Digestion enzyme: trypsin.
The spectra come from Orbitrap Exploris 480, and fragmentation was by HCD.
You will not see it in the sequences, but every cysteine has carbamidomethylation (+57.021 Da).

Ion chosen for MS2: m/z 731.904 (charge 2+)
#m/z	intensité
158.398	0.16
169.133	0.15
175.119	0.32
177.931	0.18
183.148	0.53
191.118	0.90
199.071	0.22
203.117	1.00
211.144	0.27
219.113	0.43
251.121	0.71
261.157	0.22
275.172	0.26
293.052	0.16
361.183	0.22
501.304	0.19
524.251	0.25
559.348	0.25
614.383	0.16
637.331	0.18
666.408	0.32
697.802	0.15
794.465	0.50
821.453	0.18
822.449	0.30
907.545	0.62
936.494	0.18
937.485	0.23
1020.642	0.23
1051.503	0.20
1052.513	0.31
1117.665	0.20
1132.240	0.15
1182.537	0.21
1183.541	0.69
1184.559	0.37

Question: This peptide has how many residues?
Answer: Length: 13 residues.

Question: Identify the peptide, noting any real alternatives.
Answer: ESEPILQGHALLR (99%)

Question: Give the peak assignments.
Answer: y1 (175.119); b2-H2O (199.071); y10^2 (559.348); y6 (666.408); y7 (794.465); y8 (907.545); y9 (1020.642); y10 (1117.665)

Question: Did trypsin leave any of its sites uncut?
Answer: Zero missed sites.

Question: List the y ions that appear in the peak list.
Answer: y1, y6, y7, y8, y9 and y10.